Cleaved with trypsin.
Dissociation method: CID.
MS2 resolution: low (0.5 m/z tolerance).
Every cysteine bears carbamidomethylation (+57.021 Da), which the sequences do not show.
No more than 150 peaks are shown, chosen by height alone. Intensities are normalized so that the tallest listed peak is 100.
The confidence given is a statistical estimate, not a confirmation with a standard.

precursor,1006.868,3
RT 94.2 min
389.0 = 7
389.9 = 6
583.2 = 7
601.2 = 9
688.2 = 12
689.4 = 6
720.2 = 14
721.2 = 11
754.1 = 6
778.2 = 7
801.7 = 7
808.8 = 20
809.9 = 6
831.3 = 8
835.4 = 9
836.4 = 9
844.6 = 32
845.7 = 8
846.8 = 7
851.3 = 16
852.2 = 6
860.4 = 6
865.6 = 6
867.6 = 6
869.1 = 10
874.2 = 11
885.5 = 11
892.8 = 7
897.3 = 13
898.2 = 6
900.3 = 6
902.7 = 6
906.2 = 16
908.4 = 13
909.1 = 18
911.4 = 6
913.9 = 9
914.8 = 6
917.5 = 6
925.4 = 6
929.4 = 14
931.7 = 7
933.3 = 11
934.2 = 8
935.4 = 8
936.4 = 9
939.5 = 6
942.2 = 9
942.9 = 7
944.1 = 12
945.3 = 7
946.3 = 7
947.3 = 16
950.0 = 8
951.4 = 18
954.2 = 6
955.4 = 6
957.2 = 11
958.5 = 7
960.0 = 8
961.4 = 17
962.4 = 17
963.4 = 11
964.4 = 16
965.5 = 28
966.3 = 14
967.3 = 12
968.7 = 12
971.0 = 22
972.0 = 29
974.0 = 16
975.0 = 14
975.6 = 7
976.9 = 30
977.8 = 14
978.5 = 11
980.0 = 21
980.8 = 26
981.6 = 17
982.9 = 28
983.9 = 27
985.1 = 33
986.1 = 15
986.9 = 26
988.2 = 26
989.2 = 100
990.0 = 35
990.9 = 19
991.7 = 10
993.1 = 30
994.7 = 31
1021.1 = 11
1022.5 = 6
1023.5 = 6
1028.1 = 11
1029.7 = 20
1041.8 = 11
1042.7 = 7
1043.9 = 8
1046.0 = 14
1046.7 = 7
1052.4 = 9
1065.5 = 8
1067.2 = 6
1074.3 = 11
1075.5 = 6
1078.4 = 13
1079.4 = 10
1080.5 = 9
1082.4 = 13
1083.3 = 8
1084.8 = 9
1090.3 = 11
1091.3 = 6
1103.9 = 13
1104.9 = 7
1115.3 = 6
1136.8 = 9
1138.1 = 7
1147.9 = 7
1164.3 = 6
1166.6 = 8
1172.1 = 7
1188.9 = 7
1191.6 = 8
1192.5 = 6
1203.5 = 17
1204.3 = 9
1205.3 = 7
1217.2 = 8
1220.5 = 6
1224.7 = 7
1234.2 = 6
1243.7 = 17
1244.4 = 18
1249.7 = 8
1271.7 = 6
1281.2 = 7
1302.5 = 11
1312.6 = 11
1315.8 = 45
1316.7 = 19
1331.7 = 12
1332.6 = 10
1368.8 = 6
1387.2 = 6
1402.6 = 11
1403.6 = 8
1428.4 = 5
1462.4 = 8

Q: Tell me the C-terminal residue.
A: Lysine (K)

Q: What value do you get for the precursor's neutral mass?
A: 3017.582 Da; that is (m/z − 1.00728) times 3.

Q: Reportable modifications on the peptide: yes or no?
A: Yes. To be listed: oxidation on M2.

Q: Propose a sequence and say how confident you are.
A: LM(ox)EPVYLVEIQAPEQALGGIYSVLNQK, probability 99%

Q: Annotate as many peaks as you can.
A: 844.6: y16^2, 971.0: b17^2, 1029.7: y19^2, 851.3: y7, 964.4: y8, 1078.4: y10, 908.4: y17^2, 688.2: y6, 1331.7: b11, 1402.6: b12, 1028.1: b19^2, 1332.6: b11 iso1, 601.2: y5, 1084.8: b20^2, 1217.2: y22^2, 1403.6: b12 iso1, 1191.6: y11, 852.2: y7 iso1, 1192.5: y11 iso1, 689.4: y6 iso1